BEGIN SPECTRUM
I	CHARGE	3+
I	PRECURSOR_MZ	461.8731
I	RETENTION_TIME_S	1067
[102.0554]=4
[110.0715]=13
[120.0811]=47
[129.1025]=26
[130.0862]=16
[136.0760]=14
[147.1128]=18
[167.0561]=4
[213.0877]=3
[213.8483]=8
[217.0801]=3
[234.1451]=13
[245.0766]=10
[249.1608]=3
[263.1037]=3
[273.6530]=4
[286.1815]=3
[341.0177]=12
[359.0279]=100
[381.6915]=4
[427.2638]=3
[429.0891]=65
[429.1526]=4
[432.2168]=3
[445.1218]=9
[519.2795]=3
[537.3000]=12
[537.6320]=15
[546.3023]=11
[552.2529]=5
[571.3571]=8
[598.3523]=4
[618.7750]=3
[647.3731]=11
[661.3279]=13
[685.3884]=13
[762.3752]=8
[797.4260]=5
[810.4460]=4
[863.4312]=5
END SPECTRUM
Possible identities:
1) FDEETTN[+0.9840]GEGRK | 99%
Modified residues: deamidation on N7; Chemical formula: C56H86N16O25; Calculated mass: 1382.5950 Da; Bond coverage: 7 of 11; From protein: Tropomodulin-2 (Tmod2, Q9JKK7); Taxon: Mus musculus; Order not shown by the fragments: G8-R11
Fragment matches: 102.0554 -> imm E, 120.0811 -> imm F, 129.1025 -> y1-H2O, 130.0862 -> y1-NH3, 147.1128 -> y1, 263.1037 -> b2, 273.6530 -> y5 2+, 381.6915 -> y7 2+, 432.2168 -> y8 2+, 546.3023 -> y5, 552.2529 -> y10-H2O 2+, 618.7750 -> y11 2+, 661.3279 -> y6, 762.3752 -> y7, 863.4312 -> y8

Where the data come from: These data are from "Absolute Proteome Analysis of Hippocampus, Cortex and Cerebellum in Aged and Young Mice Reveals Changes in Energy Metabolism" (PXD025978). The sample under study is from Mus musculus. For digestion, trypsin was used. Spectra were recorded on Q Exactive HF using HCD fragmentation.